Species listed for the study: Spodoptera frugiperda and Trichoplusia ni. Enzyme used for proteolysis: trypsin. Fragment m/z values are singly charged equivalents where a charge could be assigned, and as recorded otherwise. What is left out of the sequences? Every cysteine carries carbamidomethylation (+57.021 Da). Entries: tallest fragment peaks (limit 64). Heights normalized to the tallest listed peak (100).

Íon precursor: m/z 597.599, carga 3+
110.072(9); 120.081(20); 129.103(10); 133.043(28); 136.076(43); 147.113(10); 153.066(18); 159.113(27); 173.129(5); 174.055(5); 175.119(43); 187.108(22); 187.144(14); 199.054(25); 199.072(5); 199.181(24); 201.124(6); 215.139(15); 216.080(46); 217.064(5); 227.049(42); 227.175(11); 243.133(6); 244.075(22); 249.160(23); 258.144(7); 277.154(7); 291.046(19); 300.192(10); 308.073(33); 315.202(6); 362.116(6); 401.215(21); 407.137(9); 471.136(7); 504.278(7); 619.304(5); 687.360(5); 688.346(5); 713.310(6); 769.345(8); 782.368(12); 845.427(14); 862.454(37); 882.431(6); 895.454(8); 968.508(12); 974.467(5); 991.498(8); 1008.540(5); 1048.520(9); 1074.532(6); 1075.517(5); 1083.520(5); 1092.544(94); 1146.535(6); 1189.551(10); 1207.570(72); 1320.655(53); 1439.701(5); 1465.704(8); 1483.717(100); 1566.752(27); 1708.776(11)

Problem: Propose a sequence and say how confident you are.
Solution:
1) CM[+15.9949]YIDTEGTFRPER 99%

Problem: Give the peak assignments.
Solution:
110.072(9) unknown; 120.081(20) immonium F; 129.103(10) unknown; 133.043(28) a1; 136.076(43) immonium Y; 147.113(10) unknown; 153.066(18) unknown; 159.113(27) unknown; 173.129(5) unknown; 174.055(5) unknown; 175.119(43) y1; 187.108(22) unknown; 187.144(14) unknown; 199.054(25) unknown; 199.072(5) unknown; 199.181(24) unknown; 201.124(6) unknown; 215.139(15) unknown; 216.080(46) unknown; 217.064(5) unknown; 227.049(42) unknown; 227.175(11) unknown; 243.133(6) unknown; 244.075(22) b2-CH4SO; 249.160(23) int(YI-CO); 258.144(7) unknown; 277.154(7) int(YI); 291.046(19) unknown; 300.192(10) unknown; 308.073(33) b2; 315.202(6) unknown; 362.116(6) unknown; 401.215(21) y3; 407.137(9) b3-CH4SO; 471.136(7) b3; 504.278(7) unknown; 619.304(5) unknown; 687.360(5) y5-NH3; 688.346(5) unknown; 713.310(6) unknown; 769.345(8) unknown; 782.368(12) unknown; 845.427(14) y7-NH3; 862.454(37) y7; 882.431(6) unknown; 895.454(8) unknown; 968.508(12) unknown; 974.467(5) y8-NH3; 991.498(8) y8; 1008.540(5) unknown; 1048.520(9) unknown; 1074.532(6) y9-H2O; 1075.517(5) y9-NH3; 1083.520(5) unknown; 1092.544(94) y9; 1146.535(6) unknown; 1189.551(10) y10-H2O; 1207.570(72) y10; 1320.655(53) y11; 1439.701(5) unknown; 1465.704(8) y12-H2O; 1483.717(100) y12; 1566.752(27) y13-CH4SO; 1708.776(11) unknown

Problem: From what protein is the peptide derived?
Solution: DNA repair protein RAD51 homolog (LOC118275572, A0A2H1VPY3, Spodoptera frugiperda), residues 156 to 169; the same sequence is also encoded elsewhere (other genes: 1).

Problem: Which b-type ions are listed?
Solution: b2 and b3.